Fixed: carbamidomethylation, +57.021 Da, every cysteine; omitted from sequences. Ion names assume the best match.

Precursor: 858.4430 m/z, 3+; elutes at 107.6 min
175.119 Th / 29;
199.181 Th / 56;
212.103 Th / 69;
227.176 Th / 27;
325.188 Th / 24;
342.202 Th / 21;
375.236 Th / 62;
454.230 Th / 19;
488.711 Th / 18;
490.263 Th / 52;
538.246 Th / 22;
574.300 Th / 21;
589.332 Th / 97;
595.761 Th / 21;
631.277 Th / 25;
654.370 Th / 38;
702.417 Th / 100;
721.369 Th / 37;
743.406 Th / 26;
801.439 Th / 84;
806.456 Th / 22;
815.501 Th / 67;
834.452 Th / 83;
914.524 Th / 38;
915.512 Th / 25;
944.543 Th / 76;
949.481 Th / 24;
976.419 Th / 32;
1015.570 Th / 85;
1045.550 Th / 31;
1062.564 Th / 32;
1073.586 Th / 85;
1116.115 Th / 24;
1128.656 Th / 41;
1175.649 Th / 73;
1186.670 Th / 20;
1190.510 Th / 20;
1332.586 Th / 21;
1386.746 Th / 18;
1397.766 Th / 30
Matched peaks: 175.119 y1 | 654.370 y6 | 801.439 y7 | 914.524 y8 | 976.419 b9 | 1015.570 y9 | 1128.656 y10 | 1190.510 b11 | 1332.586 b13
Candidate peptides:
1. TPYGWGQDAVDAALITLFATGHLR: 90%
Chemical formula: C118H177N31O34 | Calculated monoisotopic mass: 2572.3074 Da | Intensity explained: 23%
Apparently also in the isolation window: LLDPPLHEFLPNIEELLVDVTR/3 at m/z 858.14, with 227.176 b2 | 342.202 b3 | 375.236 y3 | 490.263 y4 | 589.332 y5 | 702.417 y6 | 815.501 y7 | 944.543 y8 | 1062.564 b9 | 1073.586 y9 | 1175.649 b10 | 1186.670 y10 | 1386.746 b12 | 1397.766 y12

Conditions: The sample analysed here came from Moorella thermoacetica ATCC 39073. Sample conditions: strain: ATCC 39073. Proteins were proteolysed with trypsin. Measured on Orbitrap Fusion Lumos (HCD).